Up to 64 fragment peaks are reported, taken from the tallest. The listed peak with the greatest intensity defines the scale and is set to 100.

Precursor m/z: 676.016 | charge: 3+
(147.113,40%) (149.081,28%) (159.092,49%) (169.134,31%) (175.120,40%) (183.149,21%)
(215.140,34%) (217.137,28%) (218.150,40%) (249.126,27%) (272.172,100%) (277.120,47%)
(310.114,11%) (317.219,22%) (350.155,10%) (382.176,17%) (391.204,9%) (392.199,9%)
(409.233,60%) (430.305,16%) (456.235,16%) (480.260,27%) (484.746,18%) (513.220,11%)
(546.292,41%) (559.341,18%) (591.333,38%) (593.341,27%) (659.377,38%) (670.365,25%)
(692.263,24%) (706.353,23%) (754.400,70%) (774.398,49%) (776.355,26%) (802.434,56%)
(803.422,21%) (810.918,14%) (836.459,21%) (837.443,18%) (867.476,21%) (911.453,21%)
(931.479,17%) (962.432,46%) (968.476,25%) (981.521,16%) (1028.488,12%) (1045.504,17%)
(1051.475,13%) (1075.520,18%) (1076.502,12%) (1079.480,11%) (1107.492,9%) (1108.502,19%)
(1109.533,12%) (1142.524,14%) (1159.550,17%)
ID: KLMFAYINNENEELVAK, probability 99%
Calculated monoisotopic mass: 2025.0241 Da
Observed mass: 2025.026 Da
Order not fixed by the main ion series: K1-A5, N11-E12
Peaks accounted for: 754.400: b6, 802.434: y7, 218.150: y2, 147.113: y1, 591.333: b5, 670.365: y6-H2O, 317.219: y3, 867.476: b7, 559.341: y5, 382.176: int FAY, 1159.550: y10, 931.479: y8, 1045.504: y9, 430.305: y4, 981.521: b8, 1142.524: y10-NH3, 1028.488: y9-NH3, 513.220: int MFAY, 350.155: int MFA, 392.199: int LMF

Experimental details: Origin (species): Plasmodium falciparum 3D7. The sample: strain: 3D7. The sample was digested using trypsin. Spectra were acquired by HCD fragmentation; the instrument was Q Exactive HF-X.